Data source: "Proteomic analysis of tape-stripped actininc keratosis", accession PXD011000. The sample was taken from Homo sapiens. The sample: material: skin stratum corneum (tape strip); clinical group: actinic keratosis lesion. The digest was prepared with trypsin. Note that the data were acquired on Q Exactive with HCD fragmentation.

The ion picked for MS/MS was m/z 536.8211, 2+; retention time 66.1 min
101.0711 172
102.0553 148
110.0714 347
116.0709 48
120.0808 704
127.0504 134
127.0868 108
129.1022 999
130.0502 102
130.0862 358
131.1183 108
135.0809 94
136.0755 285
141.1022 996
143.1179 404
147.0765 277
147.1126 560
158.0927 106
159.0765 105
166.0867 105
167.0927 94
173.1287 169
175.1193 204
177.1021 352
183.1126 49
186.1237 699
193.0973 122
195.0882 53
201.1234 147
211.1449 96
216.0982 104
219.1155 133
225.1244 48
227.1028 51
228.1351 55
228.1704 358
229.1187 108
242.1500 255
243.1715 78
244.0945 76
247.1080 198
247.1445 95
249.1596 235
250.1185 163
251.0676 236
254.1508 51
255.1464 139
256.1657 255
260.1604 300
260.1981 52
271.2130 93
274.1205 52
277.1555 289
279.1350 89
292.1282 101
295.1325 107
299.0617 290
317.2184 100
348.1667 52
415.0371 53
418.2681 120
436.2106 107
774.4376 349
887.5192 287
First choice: (cam)-KINELTGIK
How sure: likely, 80%
Other candidates: K(cam)INELTGIK [long shot, 10%]
The doubt is over which residue is modified.
Protein: 26S proteasome regulatory subunit 7 (PSMC2, P35998)
Residues: 58-66
Taxon: Homo sapiens
Assignments, assuming the first: 102.0553 immonium E; 129.1022 y1-H2O; 130.0862 y1-NH3; 147.1126 y1; 186.1237 b1; 201.1234 y4-NH3^2+; 243.1715 y2-NH3; 260.1981 y2; 271.2130 a2; 317.2184 y3; 418.2681 y4; 774.4376 y7; 887.5192 y8